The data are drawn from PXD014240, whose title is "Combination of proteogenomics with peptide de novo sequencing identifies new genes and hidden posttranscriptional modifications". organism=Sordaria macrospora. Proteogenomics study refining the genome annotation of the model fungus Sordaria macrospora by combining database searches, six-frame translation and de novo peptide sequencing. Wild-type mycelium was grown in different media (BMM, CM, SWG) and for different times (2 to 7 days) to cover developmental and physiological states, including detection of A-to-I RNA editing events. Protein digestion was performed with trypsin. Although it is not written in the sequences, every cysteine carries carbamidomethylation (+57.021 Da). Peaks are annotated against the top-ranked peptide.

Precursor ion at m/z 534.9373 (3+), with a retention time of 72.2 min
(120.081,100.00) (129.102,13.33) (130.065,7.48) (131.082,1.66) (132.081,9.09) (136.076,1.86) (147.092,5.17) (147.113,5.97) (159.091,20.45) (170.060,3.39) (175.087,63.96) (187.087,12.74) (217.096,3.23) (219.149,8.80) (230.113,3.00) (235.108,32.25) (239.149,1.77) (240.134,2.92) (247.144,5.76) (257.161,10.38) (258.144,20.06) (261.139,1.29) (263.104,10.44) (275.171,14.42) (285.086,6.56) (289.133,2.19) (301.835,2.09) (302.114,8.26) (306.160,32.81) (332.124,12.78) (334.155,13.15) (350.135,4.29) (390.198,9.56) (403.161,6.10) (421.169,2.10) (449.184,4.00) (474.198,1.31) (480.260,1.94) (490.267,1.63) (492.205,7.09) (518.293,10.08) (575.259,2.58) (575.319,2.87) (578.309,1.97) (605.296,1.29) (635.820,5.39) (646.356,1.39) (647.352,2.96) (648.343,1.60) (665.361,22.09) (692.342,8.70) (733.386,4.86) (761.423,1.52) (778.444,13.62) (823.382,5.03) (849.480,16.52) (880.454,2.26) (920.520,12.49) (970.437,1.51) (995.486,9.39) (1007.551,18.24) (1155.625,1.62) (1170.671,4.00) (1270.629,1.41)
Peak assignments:
m/z 147.113: y1
m/z 275.171: y2
m/z 390.198: y3
m/z 518.293: y4
m/z 665.361: y5
m/z 778.444: y6
m/z 849.480: y7
m/z 920.520: y8
m/z 1007.551: y9
m/z 334.155: b2
m/z 449.184: b3
m/z 129.102: y1-H2O
m/z 257.161: y2-H2O
m/z 258.144: y2-NH3
m/z 187.087: y3-NH3^2
m/z 647.352: y5-H2O
m/z 761.423: y6-NH3
m/z 306.160: a2
m/z 217.096: int. FS-H2O
m/z 230.113: int. SAA
m/z 235.108: int. FS
m/z 263.104: int. DF
m/z 302.114: int. WD
m/z 332.124: int. DFS-H2O
m/z 350.135: int. DFS
m/z 421.169: int. DFSA
m/z 120.081: Imm-F
m/z 159.091: Imm-W
Top hit: FWDFSAALFKDQK
Certainty: very high, 99%
Not ruled out: none
Modifications: none | Molecular formula: C78H107N17O20 | Calculated monoisotopic mass: 1601.7878 Da | Backbone bonds with an ion: 11 of 12 | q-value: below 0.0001 | Protein match: Thioredoxin-like fold domain-containing protein (SMACR_05813, A0A8S8ZGF2) | Residues: 101-113 | Protein's organism: Sordaria macrospora | Precursor neutral mass: 1601.790 Da